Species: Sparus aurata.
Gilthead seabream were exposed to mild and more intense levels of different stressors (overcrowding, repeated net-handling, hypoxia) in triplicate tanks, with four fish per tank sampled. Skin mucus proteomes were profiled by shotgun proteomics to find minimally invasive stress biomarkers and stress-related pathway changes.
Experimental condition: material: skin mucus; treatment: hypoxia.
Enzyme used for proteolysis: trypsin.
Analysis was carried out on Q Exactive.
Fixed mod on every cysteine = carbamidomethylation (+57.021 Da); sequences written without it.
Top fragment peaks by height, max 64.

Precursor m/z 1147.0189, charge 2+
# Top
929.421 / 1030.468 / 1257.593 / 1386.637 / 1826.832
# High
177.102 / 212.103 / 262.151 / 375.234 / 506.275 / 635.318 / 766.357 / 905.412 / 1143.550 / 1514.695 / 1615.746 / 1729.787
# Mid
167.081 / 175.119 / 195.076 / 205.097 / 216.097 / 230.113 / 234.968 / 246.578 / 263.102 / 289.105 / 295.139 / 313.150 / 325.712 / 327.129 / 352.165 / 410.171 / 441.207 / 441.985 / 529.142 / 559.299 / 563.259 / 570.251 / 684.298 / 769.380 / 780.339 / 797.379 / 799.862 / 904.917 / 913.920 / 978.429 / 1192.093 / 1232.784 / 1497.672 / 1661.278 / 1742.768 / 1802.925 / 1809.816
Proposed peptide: GFFDPNTQENLTYMEMLSR
Est. probability: 99%
PTMs: none
Precursor error: +1.8 ppm
Bond coverage: 17 of 18
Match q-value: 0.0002
Protein: Epiplakin 1 (EPPK1, A0A671YTV5)
Precursor neutral mass: 2292.023 Da
Order taken from the database: G1-F2
What each peak is: y8 1030.47, y15 1826.83, y11 1386.64, y10 1257.59, y7 929.42, y6 766.36, y13 1615.75, y5 635.32, int(PN) 212.10, y9 1143.55, a2 177.10, y4 506.28, y15-NH3^2+ 905.41, y12 1514.70, y2 262.15, y14 1729.79, y3 375.23, b2 205.10, y15^2+ 913.92, y1 175.12, int(PNT) 313.15, y12-NH3 1497.67, int(PNT-H2O) 295.14, y15-H2O^2+ 904.92, int(DPN) 327.13, y15-NH3 1809.82, int(TQ) 230.11, int(PNTQ) 441.21, int(FFD) 410.17, int(PNTQEN) 684.30, int(PNTQE) 570.25, y13-NH3^2+ 799.86, int(FD) 263.10, b3 352.17, int(NT) 216.10